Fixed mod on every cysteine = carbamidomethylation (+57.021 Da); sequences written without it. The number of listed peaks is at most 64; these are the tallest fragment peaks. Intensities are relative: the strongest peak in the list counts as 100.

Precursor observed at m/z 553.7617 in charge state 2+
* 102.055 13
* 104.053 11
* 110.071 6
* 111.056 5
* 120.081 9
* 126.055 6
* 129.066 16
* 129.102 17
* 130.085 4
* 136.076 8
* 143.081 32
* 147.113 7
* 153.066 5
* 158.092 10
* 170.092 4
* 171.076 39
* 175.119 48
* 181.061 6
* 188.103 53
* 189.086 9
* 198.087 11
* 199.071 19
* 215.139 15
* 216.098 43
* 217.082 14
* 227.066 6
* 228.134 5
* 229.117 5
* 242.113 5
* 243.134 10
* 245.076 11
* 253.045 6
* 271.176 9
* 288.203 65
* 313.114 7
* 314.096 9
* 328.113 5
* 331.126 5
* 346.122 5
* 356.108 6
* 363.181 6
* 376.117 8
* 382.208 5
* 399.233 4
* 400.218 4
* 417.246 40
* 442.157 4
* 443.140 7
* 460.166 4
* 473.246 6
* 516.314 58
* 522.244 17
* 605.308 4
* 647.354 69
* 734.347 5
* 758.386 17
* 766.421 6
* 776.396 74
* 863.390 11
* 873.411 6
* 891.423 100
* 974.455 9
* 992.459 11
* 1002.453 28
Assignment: NTDEMVELR (confidence 0.99)
Modifications: none
Theoretical neutral mass: 1105.5074 Da
Matched intensity: 73%
Bond coverage: 7 of 8
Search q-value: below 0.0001
Protein match: Heterogeneous nuclear ribonucleoprotein K (HNRNPK, P61978)
Protein positions: 38-46
Measured neutral mass: 1105.509 Da
Order not shown by the fragments: N1-T2
Assigned peaks:
y7	891.42
y6	776.40
y5	647.35
y2	288.20
y4	516.31
a2	188.10
y1	175.12
b2	216.10
y3	417.25
b2-NH3	199.07
y6-H2O	758.39
internal EL-CO	215.14
internal TD	217.08
imm(E)	102.06
internal DE	245.08
imm(M)	104.05
b2-H2O	198.09
internal EL	243.13
y1-NH3	158.09
y8-H2O	974.46
b3-NH3	314.10
y2-NH3	271.18
internal TD-CO	189.09
internal DEM	376.12
b3-H2O	313.11
b4-NH3	443.14
internal DE-H2O	227.07
y7-H2O	873.41
internal TDE	346.12
internal TDE-H2O	328.11
internal VE	229.12
b3	331.13
b4	460.17
b4-H2O	442.16
y3-NH3	400.22
y3-H2O	399.23

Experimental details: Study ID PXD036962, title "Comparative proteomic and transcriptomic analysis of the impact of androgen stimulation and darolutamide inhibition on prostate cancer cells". Sample: Homo sapiens. The sample: strain: VCaP; material: prostate cancer cell line. Proteolytic enzyme: trypsin. Data were collected with HCD fragmentation on Q Exactive Plus.